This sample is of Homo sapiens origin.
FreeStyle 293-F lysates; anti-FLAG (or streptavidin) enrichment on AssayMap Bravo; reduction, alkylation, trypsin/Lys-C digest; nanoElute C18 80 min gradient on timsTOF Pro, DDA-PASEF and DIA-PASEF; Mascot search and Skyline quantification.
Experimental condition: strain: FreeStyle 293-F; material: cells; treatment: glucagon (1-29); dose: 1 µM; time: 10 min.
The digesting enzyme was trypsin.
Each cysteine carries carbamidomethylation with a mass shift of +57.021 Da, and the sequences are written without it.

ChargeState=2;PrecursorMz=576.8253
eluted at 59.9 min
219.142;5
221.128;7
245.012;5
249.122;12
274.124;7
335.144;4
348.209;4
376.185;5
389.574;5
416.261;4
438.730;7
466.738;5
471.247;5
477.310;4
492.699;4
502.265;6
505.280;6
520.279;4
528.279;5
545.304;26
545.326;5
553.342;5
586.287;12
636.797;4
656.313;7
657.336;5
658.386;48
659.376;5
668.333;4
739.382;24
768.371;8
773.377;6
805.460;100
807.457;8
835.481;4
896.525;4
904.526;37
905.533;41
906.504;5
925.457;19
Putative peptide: TFVFLEQLR
Posterior probability: 0.99
Modified residues: none | Monoisotopic mass: 1151.6339 Da | Precursor mass error: +1.9 ppm | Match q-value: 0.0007 | Organism: Homo sapiens | Neutral mass: 1151.636 Da | Peptide ends: one end was not made by the enzyme | Residues whose order the peaks leave open: T1-F2, Q7-R9
Explained peaks:
y(6)	805.460
y(5)	658.386
y(7) iso1	905.533
y(7)	904.526
y(4)	545.304
b(2)	249.122
a(2)	221.128
y(4)-NH3	528.279
y(3)	416.261